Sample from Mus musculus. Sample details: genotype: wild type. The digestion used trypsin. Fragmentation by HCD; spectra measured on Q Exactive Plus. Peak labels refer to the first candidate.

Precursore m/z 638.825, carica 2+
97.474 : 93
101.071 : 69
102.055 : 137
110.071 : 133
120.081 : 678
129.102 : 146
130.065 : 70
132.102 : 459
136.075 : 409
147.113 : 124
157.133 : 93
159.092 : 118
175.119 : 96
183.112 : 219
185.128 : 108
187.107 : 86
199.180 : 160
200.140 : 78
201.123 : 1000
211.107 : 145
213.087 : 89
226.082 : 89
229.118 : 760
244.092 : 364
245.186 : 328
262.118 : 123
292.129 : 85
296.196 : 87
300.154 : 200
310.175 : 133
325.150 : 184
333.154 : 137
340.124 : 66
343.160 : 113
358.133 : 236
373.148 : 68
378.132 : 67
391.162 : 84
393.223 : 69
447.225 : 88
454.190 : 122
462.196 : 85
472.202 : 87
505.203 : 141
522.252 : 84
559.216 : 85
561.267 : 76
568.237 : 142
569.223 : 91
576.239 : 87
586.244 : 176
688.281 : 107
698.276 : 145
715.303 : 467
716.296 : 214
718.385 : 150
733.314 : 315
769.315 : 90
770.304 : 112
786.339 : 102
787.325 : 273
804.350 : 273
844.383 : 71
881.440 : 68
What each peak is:
132.102,y1+ +I
245.186,y2+ +L
229.118,b2+ +EV
343.160,b3+ +N
472.202,b4+ +E
586.244,b5+ +N
733.314,b6+ +F
804.350,b7+ +A
211.107,b2-H2O+
325.150,b3-H2O+
454.190,b4-H2O+
568.237,b5-H2O+
569.223,b5-NH3+
715.303,b6-H2O+
786.339,b7-H2O+
787.325,b7-NH3+
102.055,a1+
201.123,a2+
157.133,internal-AI-CO
185.128,internal-AI
226.082,internal-NE-H2O
244.092,internal-NE
262.118,internal-NF
300.154,internal-AID
333.154,internal-NFA
340.124,internal-NEN-H2O
358.133,internal-NEN
373.148,internal-ENF-H2O
391.162,internal-ENF
447.225,internal-FAID
462.196,internal-ENFA
505.203,internal-NENF
120.081,imm(F)
Interpretation: EVNENFAIDLI 0.99
Theoretical neutral mass: 1275.6347 Da
Intensity explained: 68%
Cleavages seen: 8 of 10
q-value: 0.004
Termini: one end was not made by the enzyme